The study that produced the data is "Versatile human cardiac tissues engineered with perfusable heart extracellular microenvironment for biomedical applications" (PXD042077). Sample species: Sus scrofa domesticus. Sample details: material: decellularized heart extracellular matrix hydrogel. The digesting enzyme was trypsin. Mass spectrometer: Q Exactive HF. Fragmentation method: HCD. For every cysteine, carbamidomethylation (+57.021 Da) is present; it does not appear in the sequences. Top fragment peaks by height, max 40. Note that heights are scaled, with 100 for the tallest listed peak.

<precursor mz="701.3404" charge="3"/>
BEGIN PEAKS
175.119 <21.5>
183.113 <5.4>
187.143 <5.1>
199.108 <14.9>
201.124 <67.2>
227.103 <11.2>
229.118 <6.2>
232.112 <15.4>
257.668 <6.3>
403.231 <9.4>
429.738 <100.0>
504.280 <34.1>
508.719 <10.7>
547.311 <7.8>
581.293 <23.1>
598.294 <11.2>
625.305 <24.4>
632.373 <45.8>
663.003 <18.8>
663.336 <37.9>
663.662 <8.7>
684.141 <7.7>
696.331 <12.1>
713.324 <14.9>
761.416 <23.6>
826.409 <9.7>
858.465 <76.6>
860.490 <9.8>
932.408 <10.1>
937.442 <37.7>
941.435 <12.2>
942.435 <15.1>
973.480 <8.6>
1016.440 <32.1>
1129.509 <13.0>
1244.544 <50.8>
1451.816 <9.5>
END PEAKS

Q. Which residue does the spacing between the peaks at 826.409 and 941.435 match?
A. The residue mass of aspartate (D) is 115.027, which matches the gap of 115.026.

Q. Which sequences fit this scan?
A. DLPNRTEDTSDPEKTVER
Assignment confidence: 99%
Could also be: n/a

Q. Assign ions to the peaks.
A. 175.119 = y_1 | 199.108 = internal PE-CO | 201.124 = a_2 | 227.103 = internal PE | 229.118 = b_2 | 403.231 = y_3 | 429.738 = y_7++ | 504.280 = y_4 | 581.293 = y_10++ | 598.294 = internal PNRTE | 625.305 = y_16+++ | 632.373 = y_5 | 713.324 = internal PNRTED | 761.416 = y_6 | 826.409 = b_7 | 858.465 = y_7 | 937.442 = y_16++ | 941.435 = b_8 | 1129.509 = b_10 | 1244.544 = b_11